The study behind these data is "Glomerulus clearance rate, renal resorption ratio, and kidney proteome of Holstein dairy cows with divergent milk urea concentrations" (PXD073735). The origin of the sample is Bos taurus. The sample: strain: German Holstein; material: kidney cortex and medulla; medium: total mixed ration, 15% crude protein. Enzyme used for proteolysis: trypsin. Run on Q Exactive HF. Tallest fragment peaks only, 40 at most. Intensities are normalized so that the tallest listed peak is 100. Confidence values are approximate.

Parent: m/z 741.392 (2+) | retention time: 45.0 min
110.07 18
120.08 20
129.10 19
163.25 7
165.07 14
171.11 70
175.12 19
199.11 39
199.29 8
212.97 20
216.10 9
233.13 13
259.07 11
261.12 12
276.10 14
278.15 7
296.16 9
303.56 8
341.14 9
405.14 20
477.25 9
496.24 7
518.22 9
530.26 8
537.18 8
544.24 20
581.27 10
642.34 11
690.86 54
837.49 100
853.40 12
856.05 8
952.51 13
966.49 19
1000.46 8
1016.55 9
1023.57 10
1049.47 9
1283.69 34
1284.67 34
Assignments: 171.11 a(2) | 175.12 y(1) | 199.11 b(2) | 233.13 int. PY-CO | 261.12 int. PY | 278.15 b(3)-H2O | 296.16 b(3) | 341.14 int. ADPG | 530.26 b(5) | 544.24 int. PPYAD | 642.34 y(12)++ | 690.86 y(13)++ | 837.49 y(8) | 952.51 y(9) | 1023.57 y(10) | 1283.69 y(12)
Peptide: TPPYADPGLQAPVR
Estimated probability: 99%
Alternatives: none in contention
Chemical formula: C67H104N18O20
Theoretical neutral mass: 1480.7674 Da
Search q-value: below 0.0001
Order not fixed by the main ion series: P7-V13